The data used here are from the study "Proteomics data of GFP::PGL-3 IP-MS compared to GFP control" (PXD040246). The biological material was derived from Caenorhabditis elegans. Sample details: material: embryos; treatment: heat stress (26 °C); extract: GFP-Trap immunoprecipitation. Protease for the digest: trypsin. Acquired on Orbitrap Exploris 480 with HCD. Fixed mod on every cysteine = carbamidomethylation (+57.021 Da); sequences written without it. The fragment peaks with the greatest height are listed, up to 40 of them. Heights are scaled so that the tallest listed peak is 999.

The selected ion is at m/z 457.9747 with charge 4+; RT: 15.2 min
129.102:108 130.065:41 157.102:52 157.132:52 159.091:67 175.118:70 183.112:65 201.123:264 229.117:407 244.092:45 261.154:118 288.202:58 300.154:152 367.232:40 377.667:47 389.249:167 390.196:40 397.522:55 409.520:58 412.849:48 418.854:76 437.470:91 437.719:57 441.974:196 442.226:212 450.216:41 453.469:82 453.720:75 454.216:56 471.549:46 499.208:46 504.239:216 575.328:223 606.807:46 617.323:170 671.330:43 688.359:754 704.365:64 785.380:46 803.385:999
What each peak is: 159.091 imm(W) | 175.118 y1 | 288.202 y2 | 377.667 b6^2+ | 389.249 y3 | 418.854 b10^3+ | 441.974 prec-CH4SO^4+ | 442.226 prec-CH4SO^4+ isotope | 453.469 prec-H2O^4+ | 453.720 prec-NH3^4+ | 499.208 b8^2+ | 575.328 y4 | 606.807 y9^2+ | 671.330 y10^2+ | 704.365 y5
Peptide call: RSPM(ox)EHENKEWTLR
Confidence: near certain, 99%
Precursor mass error: +0.6 ppm | Matched intensity: 27% | Bonds covered: 9 of 13 | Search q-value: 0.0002 | Measured neutral mass: 1827.870 Da | Stretches of unproven order: R1-M4, E7-N8